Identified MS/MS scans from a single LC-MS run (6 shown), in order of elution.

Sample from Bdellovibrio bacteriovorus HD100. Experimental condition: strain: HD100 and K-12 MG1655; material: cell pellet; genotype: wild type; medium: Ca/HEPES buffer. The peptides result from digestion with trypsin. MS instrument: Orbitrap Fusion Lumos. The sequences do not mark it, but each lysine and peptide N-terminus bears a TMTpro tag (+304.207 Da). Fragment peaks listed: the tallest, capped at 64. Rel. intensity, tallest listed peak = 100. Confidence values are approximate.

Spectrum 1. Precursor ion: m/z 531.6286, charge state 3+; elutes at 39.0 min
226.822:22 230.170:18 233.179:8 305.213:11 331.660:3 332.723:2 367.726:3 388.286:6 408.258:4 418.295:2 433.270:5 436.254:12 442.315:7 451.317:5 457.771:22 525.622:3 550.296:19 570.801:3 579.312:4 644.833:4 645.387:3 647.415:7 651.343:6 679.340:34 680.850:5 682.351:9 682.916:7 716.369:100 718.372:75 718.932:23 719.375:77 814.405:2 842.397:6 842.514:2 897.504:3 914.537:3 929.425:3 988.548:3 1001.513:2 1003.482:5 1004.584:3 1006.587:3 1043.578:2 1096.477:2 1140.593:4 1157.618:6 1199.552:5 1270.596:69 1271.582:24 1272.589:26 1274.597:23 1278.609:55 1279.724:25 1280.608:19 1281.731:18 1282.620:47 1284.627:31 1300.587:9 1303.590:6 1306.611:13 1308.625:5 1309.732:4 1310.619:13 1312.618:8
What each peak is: 305.213 = whole tag | 332.723 = y3²⁺ | 367.726 = y4-NH3²⁺ | 408.258 = a1 | 436.254 = b1 | 457.771 = y5²⁺ | 525.622 = precursor-H2O³⁺ | 550.296 = b2 | 570.801 = y7-NH3²⁺ | 579.312 = y7²⁺ | 647.415 = y3-NH3 | 651.343 = a3 | 679.340 = b3 | 814.405 = a4 | 842.397 = b4 | 897.504 = y5-NH3 | 914.537 = y5 | 929.425 = b5 | 1043.578 = y6 | 1140.593 = y7-NH3 | 1157.618 = y7
Top hit: MNEYSGKR [confident]

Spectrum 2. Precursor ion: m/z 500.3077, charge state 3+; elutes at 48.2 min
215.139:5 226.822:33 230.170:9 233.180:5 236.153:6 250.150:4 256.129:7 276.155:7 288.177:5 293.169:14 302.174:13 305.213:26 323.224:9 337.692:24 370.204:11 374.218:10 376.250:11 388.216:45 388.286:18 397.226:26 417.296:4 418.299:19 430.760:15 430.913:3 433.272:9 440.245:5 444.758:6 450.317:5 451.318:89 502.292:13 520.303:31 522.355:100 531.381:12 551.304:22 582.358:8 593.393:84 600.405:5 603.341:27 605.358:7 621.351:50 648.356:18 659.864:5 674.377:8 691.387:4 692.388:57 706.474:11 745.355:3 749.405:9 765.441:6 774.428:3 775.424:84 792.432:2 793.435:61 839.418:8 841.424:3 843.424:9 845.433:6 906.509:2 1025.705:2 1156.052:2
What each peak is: 215.139 = TL internal | 305.213 = whole tag | 376.250 = b1 | 433.272 = b2 | 451.318 = y1 | 502.292 = b3-H2O | 520.303 = b3 | 522.355 = y2 | 593.393 = y3 | 603.341 = b4-H2O | 621.351 = b4 | 674.377 = b5-H2O | 692.388 = b5 | 706.474 = y4 | 765.441 = a6 | 775.424 = b6-H2O | 793.435 = b6
Top hit: AGSTATLAAK [confident]

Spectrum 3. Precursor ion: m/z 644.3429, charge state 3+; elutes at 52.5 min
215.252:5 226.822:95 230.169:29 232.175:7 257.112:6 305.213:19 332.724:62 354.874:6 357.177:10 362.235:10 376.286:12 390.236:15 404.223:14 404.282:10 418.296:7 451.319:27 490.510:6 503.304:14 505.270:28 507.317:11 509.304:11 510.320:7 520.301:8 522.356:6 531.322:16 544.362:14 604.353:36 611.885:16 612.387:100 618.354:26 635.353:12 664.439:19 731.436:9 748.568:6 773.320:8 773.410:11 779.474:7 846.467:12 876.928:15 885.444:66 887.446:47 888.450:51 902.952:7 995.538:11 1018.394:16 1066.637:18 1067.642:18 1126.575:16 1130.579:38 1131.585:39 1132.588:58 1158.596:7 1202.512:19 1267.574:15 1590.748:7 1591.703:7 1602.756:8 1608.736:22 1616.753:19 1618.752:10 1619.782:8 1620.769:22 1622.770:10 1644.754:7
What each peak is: 305.213 = whole tag | 332.724 = y3²⁺ | 362.235 = b1 | 390.236 = y4²⁺ | 509.304 = b2 | 664.439 = y3 | 773.410 = b4 | 779.474 = y4 | 995.538 = y6 | 1158.596 = y7 | 1267.574 = b8
Top hit: GFYTYSEDGKR [fairly confident]

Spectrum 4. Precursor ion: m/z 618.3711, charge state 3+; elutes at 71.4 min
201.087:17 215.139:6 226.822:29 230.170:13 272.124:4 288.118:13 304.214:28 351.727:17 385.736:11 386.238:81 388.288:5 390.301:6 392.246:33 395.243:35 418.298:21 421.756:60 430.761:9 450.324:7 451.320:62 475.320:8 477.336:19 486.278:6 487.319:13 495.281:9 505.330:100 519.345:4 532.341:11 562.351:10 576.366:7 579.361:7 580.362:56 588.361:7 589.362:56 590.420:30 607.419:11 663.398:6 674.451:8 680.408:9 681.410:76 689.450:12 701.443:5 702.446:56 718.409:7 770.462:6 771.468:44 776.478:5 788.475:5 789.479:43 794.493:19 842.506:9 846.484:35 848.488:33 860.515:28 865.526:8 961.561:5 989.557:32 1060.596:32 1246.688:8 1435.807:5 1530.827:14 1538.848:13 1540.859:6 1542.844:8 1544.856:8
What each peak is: 304.214 = y2²⁺ | 390.301 = a1 | 418.298 = b1 | 519.345 = b2 | 576.366 = b3 | 607.419 = y2 | 689.450 = b4 | 718.409 = y10²⁺ | 1246.688 = b9 | 1435.807 = y10
Top hit: LTGLIEEADKR [fairly confident]

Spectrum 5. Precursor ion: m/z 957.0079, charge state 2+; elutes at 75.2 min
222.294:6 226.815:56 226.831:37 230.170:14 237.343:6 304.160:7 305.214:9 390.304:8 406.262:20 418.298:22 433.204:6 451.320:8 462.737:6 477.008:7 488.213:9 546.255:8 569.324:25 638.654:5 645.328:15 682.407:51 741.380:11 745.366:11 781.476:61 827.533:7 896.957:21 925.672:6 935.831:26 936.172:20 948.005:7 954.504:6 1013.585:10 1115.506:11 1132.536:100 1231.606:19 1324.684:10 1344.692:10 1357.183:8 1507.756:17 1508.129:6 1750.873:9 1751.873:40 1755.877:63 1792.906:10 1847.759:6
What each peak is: 305.214 = whole tag | 406.262 = b1 | 488.213 = PNFE internal | 546.255 = y5 | 569.324 = b2 | 645.328 = y6 | 682.407 = b3 | 745.366 = y13-H2O²⁺ | 781.476 = b4 | 948.005 = precursor-H2O²⁺ | 1115.506 = y10-NH3 | 1132.536 = y10 | 1231.606 = y11 | 1344.692 = y12 | 1507.756 = y13
Top hit: TYLVPNFEVGQEGR [fairly confident]

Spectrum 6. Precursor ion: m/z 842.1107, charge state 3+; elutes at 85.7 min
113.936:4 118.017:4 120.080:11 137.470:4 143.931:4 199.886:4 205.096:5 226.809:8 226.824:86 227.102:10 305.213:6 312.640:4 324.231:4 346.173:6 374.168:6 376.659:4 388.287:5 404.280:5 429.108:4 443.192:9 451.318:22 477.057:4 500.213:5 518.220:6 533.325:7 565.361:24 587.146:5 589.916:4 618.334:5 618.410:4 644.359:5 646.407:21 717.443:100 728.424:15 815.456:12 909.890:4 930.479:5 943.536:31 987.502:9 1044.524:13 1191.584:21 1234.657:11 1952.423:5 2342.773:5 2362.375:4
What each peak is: 120.080 = F immonium | 205.096 = FG internal | 227.102 = PE internal | 305.213 = whole tag | 374.168 = PEF internal | 404.280 = b1 | 451.318 = y1 | 518.220 = PEFSG internal | 533.325 = b2 | 565.361 = y2 | 618.410 = a3 | 646.407 = b3 | 717.443 = b4 | 728.424 = y3 | 815.456 = y4 | 930.479 = y5 | 943.536 = b6 | 987.502 = y6 | 1044.524 = y7 | 1191.584 = y8 | 1234.657 = b9
Top hit: VELAPEFSGVFGGDSYNK [confident]